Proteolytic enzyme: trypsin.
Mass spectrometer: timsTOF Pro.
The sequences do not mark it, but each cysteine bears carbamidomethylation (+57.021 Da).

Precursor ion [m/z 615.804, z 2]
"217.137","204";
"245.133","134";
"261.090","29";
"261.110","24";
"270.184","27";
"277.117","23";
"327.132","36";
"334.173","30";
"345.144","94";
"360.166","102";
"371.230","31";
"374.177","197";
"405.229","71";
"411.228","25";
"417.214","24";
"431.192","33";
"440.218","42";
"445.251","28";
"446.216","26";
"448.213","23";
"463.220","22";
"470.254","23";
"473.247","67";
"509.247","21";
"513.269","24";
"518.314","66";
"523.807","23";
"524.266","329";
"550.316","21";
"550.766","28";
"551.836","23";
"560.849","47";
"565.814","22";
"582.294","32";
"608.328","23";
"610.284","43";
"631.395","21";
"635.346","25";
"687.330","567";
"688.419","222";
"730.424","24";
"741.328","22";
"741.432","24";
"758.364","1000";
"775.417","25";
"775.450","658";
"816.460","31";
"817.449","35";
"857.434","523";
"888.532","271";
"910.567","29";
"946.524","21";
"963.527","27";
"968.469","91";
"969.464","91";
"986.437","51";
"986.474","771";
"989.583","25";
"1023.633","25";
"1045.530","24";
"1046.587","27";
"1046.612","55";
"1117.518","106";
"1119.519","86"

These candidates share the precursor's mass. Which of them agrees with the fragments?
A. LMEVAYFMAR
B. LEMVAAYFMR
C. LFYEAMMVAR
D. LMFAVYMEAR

LMEVAYFMAR, listed as A. The counts of b and y ions that match are 9 for A, 6 for B, 1 for C and 3 for D.

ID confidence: near certain
Fragment assignments:
  217.137 a2
  245.133 b2
  261.090 internal ME
  360.166 y3-NH3
  374.177 b3
  445.251 a4
  463.220 internal EVAY
  473.247 b4
  524.266 y4
  687.330 y5
  741.328 y6-NH3
  758.364 y6
  857.434 y7
  968.469 y8-H2O
  969.464 y8-NH3
  986.474 y8
  1117.518 y9